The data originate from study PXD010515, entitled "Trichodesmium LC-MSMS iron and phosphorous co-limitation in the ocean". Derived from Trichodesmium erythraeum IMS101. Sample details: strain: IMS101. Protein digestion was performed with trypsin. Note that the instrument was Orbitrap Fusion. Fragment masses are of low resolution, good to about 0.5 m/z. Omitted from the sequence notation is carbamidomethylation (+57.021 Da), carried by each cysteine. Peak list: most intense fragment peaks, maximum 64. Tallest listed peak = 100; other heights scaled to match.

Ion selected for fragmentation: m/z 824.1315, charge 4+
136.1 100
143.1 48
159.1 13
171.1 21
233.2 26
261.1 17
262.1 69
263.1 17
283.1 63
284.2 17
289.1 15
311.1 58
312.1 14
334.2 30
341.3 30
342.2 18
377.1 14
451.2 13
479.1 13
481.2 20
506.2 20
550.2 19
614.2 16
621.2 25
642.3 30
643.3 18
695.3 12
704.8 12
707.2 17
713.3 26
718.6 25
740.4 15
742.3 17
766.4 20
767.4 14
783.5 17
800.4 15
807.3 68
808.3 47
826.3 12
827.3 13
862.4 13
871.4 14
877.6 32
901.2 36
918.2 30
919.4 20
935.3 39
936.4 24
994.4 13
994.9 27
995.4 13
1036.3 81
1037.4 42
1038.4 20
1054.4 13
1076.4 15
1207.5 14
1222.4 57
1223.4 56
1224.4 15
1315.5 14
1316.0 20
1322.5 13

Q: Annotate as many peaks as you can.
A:
262.1 → y2+
377.1 → y3+
506.2 → y4+
621.2 → y5+
311.1 → y5++
807.3 → y7+
935.3 → y8+
1036.3 → y9+
1222.4 → y10+
994.9 → y17++
1076.4 → y18++
1315.5 → y22++
171.1 → b2+
334.2 → b3+
481.2 → b4+
143.1 → a2+
136.1 → imm Y
159.1 → imm W
936.4 → y8+ isotope
1037.4 → y9+ isotope

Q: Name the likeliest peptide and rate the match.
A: GIYFIAPDEHYPDKPTQVWTQGEDEDSR
Confidence in the match: 0.99